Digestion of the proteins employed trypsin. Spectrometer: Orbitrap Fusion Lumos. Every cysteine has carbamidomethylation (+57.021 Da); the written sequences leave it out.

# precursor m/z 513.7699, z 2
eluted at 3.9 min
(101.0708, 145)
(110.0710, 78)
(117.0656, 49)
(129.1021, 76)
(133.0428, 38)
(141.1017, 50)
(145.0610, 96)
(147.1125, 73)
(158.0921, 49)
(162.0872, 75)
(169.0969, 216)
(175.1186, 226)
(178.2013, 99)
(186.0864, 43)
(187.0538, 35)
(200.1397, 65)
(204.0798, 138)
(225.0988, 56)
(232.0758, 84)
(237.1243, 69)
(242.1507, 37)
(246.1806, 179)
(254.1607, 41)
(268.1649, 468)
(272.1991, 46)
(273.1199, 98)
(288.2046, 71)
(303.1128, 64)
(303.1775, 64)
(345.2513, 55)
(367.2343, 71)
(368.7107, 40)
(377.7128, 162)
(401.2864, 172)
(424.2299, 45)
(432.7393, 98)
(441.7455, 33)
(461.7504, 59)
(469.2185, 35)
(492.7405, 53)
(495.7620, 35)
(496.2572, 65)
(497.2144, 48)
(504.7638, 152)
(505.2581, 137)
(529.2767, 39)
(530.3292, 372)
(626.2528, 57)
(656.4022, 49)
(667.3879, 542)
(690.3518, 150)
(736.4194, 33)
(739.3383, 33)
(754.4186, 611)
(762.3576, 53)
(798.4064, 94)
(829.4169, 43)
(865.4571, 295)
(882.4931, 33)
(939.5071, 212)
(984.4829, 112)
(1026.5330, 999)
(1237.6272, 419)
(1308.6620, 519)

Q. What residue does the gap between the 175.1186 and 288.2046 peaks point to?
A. Between the peaks lies a gap of 113.0860, matching leucine or isoleucine (L/I), for which the residue mass is 113.0841.

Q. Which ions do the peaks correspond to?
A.
  175.1186 y1
  288.2046 y2
  401.2864 y3
  530.3292 y4
  667.3879 y5
  754.4186 y6
  377.7128 y6++
  882.4931 y7
  441.7455 y7++
  939.5071 y8
  145.0610 b2
  273.1199 b3
  497.2144 b5
  626.2528 b6
  739.3383 b7
  158.0921 y1-NH3
  736.4194 y6-H2O
  368.7107 y6-H2O++
  865.4571 y7-NH3
  432.7393 y7-H2O++
  117.0656 a2
  469.2185 a5
  504.7638 p-H2O++
  505.2581 p-NH3++
  1026.5330 p
  186.0864 internal GQ
  225.0988 internal SH
  101.0708 imm Q
  110.0710 imm H

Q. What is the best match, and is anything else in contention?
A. SGQSHELLR
Posterior probability: 0.99